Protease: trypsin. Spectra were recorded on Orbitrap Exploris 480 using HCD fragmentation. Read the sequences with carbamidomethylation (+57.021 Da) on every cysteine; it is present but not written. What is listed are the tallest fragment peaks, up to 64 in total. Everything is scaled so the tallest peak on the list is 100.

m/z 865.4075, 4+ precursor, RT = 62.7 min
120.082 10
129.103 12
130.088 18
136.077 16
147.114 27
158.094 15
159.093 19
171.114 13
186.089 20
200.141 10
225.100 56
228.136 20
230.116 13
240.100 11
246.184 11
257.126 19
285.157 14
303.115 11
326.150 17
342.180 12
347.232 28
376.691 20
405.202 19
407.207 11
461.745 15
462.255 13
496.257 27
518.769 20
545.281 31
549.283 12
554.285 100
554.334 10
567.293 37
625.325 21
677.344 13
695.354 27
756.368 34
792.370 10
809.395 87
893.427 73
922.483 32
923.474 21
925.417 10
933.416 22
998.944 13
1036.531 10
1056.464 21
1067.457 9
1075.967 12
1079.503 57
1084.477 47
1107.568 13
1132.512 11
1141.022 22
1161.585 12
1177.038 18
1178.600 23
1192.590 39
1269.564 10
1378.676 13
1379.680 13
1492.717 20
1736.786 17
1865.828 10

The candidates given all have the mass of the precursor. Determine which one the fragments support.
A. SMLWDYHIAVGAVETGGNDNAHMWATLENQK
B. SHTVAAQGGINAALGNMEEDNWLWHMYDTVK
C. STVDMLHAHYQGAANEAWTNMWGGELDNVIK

The peptide is SHTVAAQGGINAALGNMEEDNWLWHMYDTVK (B). The number of matched b and y ions is 1 for A, 32 for B and 1 for C.

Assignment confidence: good, 90%
Interpreted peaks: 554.285 -> b12²⁺ | 809.395 -> b9 | 893.427 -> y7 | 1079.503 -> y8 | 225.100 -> b2 | 1084.477 -> y17²⁺ | 1192.590 -> y9 | 567.293 -> b6 | 756.368 -> y6 | 922.483 -> b10 | 545.281 -> b12-H2O²⁺ | 347.232 -> y3 | 695.354 -> b7 | 496.257 -> b5 | 147.114 -> y1 | 1178.600 -> b13 | 1141.022 -> y18²⁺ | 933.416 -> y14²⁺ | 625.325 -> y5 | 228.136 -> IN internal | 186.089 -> QG internal | 376.691 -> b8²⁺ | 518.769 -> b11²⁺ | 1492.717 -> y11 | 405.202 -> b9²⁺ | 159.093 -> imm(W) | 257.126 -> AQG internal | 130.088 -> y1-NH3 | 1736.786 -> y13 | 326.150 -> b3 | 136.077 -> imm(Y) | 158.094 -> QG-CO internal | 461.745 -> b10²⁺ | 285.157 -> GIN internal | 998.944 -> y15²⁺ | 1107.568 -> b12 | 462.255 -> y4 | 1379.680 -> y10+i | 171.114 -> VA internal | 677.344 -> b7-H2O | 1378.676 -> y10 | 1075.967 -> y17-NH3²⁺ | 129.103 -> y1-H2O | 342.180 -> GGIN internal | 549.283 -> b6-H2O | 1161.585 -> b13-NH3 | 1132.512 -> y18-NH3²⁺ | 303.115 -> GNM internal | 407.207 -> b4-H2O | 246.184 -> y2 | 792.370 -> b9-NH3 | 200.141 -> IN-CO internal | 1036.531 -> b11 | 1865.828 -> y14